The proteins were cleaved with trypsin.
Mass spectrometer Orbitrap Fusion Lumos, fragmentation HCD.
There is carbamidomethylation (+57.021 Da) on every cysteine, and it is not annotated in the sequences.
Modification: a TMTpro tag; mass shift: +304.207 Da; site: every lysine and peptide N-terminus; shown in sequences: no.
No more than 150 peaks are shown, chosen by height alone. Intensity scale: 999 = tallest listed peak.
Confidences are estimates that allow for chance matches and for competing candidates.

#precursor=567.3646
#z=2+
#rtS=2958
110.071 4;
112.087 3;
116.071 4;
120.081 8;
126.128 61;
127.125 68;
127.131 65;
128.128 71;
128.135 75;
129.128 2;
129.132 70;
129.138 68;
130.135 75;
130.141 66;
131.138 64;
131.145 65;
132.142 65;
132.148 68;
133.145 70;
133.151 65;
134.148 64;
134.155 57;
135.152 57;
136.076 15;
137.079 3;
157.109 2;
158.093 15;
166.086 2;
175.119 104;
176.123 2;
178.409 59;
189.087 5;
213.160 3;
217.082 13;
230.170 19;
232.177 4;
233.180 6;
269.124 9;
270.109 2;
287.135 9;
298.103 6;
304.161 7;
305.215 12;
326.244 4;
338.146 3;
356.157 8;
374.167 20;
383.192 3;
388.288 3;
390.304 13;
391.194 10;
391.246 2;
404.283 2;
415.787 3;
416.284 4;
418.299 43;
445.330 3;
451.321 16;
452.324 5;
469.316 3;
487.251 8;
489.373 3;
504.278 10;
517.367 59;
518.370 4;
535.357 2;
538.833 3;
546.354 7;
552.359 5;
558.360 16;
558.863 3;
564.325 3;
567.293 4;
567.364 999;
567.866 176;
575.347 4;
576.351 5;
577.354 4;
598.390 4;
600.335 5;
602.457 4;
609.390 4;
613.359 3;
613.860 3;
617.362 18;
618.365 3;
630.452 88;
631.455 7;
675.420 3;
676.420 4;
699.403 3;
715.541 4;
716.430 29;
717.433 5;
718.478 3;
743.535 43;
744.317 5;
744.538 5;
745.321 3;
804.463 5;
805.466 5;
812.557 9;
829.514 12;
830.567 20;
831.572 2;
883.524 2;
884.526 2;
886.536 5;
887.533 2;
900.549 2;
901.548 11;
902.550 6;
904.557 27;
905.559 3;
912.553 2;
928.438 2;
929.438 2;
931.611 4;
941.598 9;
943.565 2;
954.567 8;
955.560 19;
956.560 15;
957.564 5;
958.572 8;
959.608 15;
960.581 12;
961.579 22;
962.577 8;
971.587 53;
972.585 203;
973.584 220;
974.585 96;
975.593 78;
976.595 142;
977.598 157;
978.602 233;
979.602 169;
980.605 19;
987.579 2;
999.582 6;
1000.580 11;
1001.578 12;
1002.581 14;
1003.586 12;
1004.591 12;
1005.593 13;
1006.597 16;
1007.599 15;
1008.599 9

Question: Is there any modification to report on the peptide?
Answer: No, there is none to report.

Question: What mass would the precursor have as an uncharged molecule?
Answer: 1132.715 Da, which is the difference m/z − 1.00728 multiplied by 2.

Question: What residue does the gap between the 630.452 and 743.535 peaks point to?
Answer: Gap 113.083: leucine or isoleucine (L/I), residue mass 113.084.

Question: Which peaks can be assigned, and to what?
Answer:
ion	m/z
precursor 2+	567.364
precursor 2+ isotope	567.866
y1	175.119
b3	630.452
reporter ion	128.135
reporter ion	130.135
reporter ion	128.128
reporter ion	129.132
reporter ion	133.145
reporter ion	132.148
reporter ion	129.138
reporter ion	127.125
reporter ion	130.141
reporter ion	131.145
reporter ion	133.151
reporter ion	132.142
reporter ion	127.131
reporter ion	131.138
reporter ion	134.148
reporter ion	126.128
b2	517.367
reporter ion	135.152
reporter ion	134.155
b1	418.299
b4	743.535
y6	716.430
y3-NH3	374.167
b5	830.567
y5	617.362
precursor-H2O 2+	558.360
y1-NH3	158.093
b6	959.608
a1	390.304
cleaved tag	305.215
y4	504.278
y3	391.194
y2-NH3	287.135
b5-H2O	812.557
b6-H2O	941.598
y4-NH3	487.251
y2	304.161
b3 isotope	631.455
y6 isotope	717.433
b4 isotope	744.538
y5-NH3	600.335
b2 isotope	518.370
a3	602.457
a4	715.541
a6	931.611
int(VLL)	326.244
precursor-H2O 2+ isotope	558.863
a2	489.373
immonium R-NH3	112.087
y6-NH3	699.403
y5 isotope	618.365
y1 isotope	176.123
y1-H2O	157.109
b5 isotope	831.572
reporter ion	129.128

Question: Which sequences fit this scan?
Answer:
1. LVLLSER [firm, 99%]

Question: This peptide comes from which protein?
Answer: Epididymis-specific alpha-mannosidase (MAN2B2, Q9Y2E5), residues 771 to 777.

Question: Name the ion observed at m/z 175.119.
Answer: m/z: 175.119 | Ion: y1 | Description: the last residue (R), charge 1+